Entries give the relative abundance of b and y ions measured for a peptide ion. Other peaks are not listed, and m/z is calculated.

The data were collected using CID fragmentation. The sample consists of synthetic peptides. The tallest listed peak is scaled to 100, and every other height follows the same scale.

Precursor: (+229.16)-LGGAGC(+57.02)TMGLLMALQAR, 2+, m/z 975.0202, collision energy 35
343.25 40 b1
374.21 6 y3
400.28 21 b2
457.30 28 b3
458.28 11 y8^2
486.79 5 y9^2
487.30 13 y4
528.33 36 b4
552.31 9 y10^2
558.34 29 y5
585.36 29 b5
602.83 11 y11^2
682.85 7 y12^2
689.38 36 y6
711.36 15 y13^2
745.39 32 b6
746.88 22 y14^2
775.39 16 y15^2
802.46 46 y7
803.90 34 y16^2
846.43 68 b7
915.54 28 y8
977.47 7 b8
1034.50 40 b9
1103.61 52 y10
1147.58 46 b10
1204.65 30 y11
1260.66 37 b11
1364.68 41 y12
1391.70 34 b12
1421.71 51 y13
1462.74 25 b13
1492.74 20 y14
1549.76 20 y15
1575.83 24 b14
1606.79 100 y16
1703.88 13 b15
1774.92 29 b16

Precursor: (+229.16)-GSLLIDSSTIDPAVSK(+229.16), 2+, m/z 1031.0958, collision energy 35
374.22 4 b2
376.28 4 y1
463.31 12 y2
487.31 9 b3
562.38 5 y3
573.83 1 y9^2
600.39 16 b4
633.41 2 y4
713.48 12 b5
730.47 100 y5
731.40 24 y12^2
828.50 41 b6
845.49 11 y6
915.53 5 b7
958.58 4 y7
1002.57 4 b8
1059.62 4 y8
1103.61 5 b9
1146.66 4 y9
1216.70 6 b10
1233.69 22 y10
1331.73 69 b11
1348.72 10 y11
1461.80 5 y12
1499.82 2 b13
1574.88 2 y13
1598.88 3 b14

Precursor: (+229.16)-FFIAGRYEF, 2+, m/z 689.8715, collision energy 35
377.24 19 b1
428.22 2 y7^2
461.28 33 b6^2
524.31 22 b2
542.81 13 b7^2
607.33 100 b8^2
614.29 2 y4
637.39 25 b3
671.31 12 y5
708.43 19 b4
742.35 19 y6
765.45 7 b5
855.44 16 y7
1002.50 34 y8
1084.61 2 b7
1213.66 2 b8

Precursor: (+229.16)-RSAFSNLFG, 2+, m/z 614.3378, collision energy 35
223.11 4 y2
386.27 2 b1
389.72 2 b5^2
446.75 37 b6^2
473.30 2 b2
503.29 100 b7^2
544.34 2 b3
576.82 84 b8^2
691.41 3 b4
778.44 1 b5
892.48 14 b6
1005.57 19 b7

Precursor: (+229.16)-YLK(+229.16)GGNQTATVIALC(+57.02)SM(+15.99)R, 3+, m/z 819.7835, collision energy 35
377.17 5 y6^2
393.23 10 b1
409.19 2 y3
432.29 15 b3^2
433.71 2 y7^2
460.80 5 b4^2
489.31 7 b5^2
506.32 10 b2
546.33 24 b6^2
569.22 12 y4
610.36 63 b7^2
619.82 5 y11^2
660.89 51 b8^2
682.30 29 y5
683.84 2 y12^2
696.41 61 b9^2
746.93 76 b10^2
753.34 34 y6
769.38 24 y14^2
796.46 54 b11^2
853.01 100 b12^2
863.58 5 b3
866.42 37 y7
888.52 90 b13^2
920.60 2 b4
945.07 49 b14^2
965.49 15 y8
976.52 10 y16^2
977.62 7 b5
1025.08 7 b15^2
1033.06 15 y17^2
1066.54 24 y9
1068.60 10 b16^2
1091.66 5 b6
1137.58 15 y10
1142.12 10 b17^2
1219.72 2 b7
1238.62 10 y11
1391.80 2 b9
1480.72 7 y13

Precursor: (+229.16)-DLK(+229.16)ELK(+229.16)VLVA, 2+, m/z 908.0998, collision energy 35
345.20 3 b1
679.46 2 y8^2
707.97 32 b6^2
736.00 27 y9^2
757.50 42 b7^2
758.53 20 y5
814.04 100 b8^2
815.54 6 b3
863.58 77 b9^2
871.62 5 y6
944.58 6 b4
1000.66 3 y7
1057.67 3 b5
1357.92 2 y8
1471.00 3 y9

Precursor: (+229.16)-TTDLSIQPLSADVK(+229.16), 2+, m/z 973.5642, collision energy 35
331.22 4 b1
376.28 18 y1
432.27 5 b2
475.34 80 y2
547.29 83 b3
590.37 13 y3
660.38 26 b4
661.41 16 y4
747.41 42 b5
748.44 27 y5
860.49 43 b6
861.52 16 y6
958.58 100 y7
988.55 82 b7
1085.60 3 b8
1086.64 30 y8
1198.69 14 b9
1199.72 22 y9
1285.72 6 b10
1286.75 33 y10
1356.76 5 b11
1399.84 52 y11
1471.78 60 b12
1514.86 6 y12
1570.85 12 b13
1615.91 6 y13

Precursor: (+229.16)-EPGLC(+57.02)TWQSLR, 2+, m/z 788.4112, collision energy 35
288.20 1 y2
359.21 42 b1
375.24 2 y3
456.27 1 b2
503.29 2 y4
513.29 3 b3
609.31 16 y10^2
626.37 6 b4
689.37 4 y5
887.45 6 b6
950.45 9 y7
1063.54 3 y8
1073.53 5 b7
1120.56 4 y9
1201.59 6 b8
1217.61 100 y10
1288.62 3 b9
1401.70 4 b10

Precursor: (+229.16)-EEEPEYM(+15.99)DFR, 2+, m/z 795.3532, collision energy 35
322.19 100 y2
359.21 7 b1
488.26 19 b2
584.25 1 y4
616.25 3 y9^2
617.30 55 b3
714.35 2 b4
747.31 16 y5
843.39 37 b5
973.41 30 y7
1006.46 11 b6
1102.45 8 y8
1153.49 4 b7
1231.49 5 y9
1268.52 77 b8
1415.59 4 b9

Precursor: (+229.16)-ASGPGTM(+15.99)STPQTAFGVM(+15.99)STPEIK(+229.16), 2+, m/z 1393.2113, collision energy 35
445.26 1 b3
489.36 4 y2
599.34 1 b5
700.38 3 b6
715.46 29 y4
816.50 4 y5
847.42 3 b7
903.53 6 y6
934.45 2 b8
1035.50 14 b9
1050.57 6 y7
1149.64 2 y8
1199.60 2 y21^2
1206.66 7 y9
1260.61 3 b11
1353.73 8 y10
1361.66 100 b12
1424.77 3 y11
1432.69 4 b13
1525.81 3 y12
1579.76 6 b14
1636.78 2 b15
1735.85 5 b16
1750.92 15 y14
1851.97 1 y15
1882.89 1 b17
1939.00 2 y16

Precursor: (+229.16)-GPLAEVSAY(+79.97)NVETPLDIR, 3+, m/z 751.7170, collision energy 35
287.19 5 b1
288.20 23 y2
357.71 5 y6^2
384.24 5 b2
403.23 11 y3
471.77 7 y8^2
497.33 7 b3
516.31 14 y4
528.79 5 y9^2
568.37 14 b4
613.37 91 y5
650.30 7 y10^2
685.82 16 y11^2
697.41 36 b5
714.41 100 y6
729.34 41 y12^2
778.87 9 y13^2
796.48 48 b6
843.46 61 y7
878.91 7 y15^2
883.51 20 b7
935.45 5 y16^2
942.53 9 y8
954.55 18 b8
1056.57 7 y9
1197.58 9 b9
1299.60 5 y10
1311.62 7 b10
1410.69 2 b11
1539.73 2 b12

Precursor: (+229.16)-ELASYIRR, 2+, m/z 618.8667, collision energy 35
175.12 8 y1
331.22 4 y2
359.21 16 b1
439.76 6 y7^2
444.30 4 y3
472.30 6 b2
531.81 20 b7^2
543.33 8 b3
607.37 10 y4
630.37 4 b4
694.40 8 y5
765.44 4 y6
793.43 8 b5
878.52 12 y7
906.51 8 b6
1062.61 100 b7